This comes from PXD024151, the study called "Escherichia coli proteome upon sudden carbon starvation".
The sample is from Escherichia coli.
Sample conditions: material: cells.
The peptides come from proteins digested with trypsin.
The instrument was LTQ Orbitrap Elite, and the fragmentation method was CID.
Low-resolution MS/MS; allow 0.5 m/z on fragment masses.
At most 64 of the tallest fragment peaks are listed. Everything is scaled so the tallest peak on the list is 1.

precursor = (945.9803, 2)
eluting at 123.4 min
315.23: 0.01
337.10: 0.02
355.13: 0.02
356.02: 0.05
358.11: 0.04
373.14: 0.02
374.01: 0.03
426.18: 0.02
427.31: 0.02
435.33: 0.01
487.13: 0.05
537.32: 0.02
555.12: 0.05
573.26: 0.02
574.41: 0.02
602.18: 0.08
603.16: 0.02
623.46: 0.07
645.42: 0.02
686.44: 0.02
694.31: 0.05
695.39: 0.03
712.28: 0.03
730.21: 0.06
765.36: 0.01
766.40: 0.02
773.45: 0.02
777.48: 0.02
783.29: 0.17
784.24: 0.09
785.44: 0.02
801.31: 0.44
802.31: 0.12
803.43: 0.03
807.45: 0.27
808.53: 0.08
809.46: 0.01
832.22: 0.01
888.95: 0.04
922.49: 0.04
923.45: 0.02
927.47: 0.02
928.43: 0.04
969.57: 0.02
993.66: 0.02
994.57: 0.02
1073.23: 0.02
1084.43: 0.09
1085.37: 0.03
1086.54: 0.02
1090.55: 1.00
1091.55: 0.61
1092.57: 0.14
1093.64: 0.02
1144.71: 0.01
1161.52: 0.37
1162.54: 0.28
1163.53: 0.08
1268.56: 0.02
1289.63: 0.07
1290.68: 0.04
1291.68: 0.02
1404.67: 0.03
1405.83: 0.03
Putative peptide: DIEEDKAPADLASTFLR - firm
Molecular formula: C82H131N21O30 | Share of listed intensity explained: 80% | Cleavages seen: 9 of 16 | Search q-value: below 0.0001 | Organism: Escherichia coli | Neutral mass: 1889.946 Da | Residues the ladder does not order: D1-E3, P8-A9, S13-R17
Assignments: 358.11: b_3, 487.13: b_4, 602.18: b_5, 603.16: b_5 M+1, 623.46: y_5, 645.42: y_12²⁺, 694.31: y_6, 695.39: y_6 M+1, 712.28: b_6-H2O, 730.21: b_6, 783.29: b_7-H2O, 801.31: b_7, 802.31: b_7 M+1, 807.45: y_7, 808.53: y_7 M+1, 922.49: y_8, 923.45: y_8 M+1, 1084.43: b_10, 1085.37: b_10 M+1, 1090.55: y_10, 1091.55: y_10 M+1, 1161.52: y_11, 1162.54: y_11 M+1, 1268.56: b_12, 1289.63: y_12, 1290.68: y_12 M+1, 1404.67: y_13, 1405.83: y_13 M+1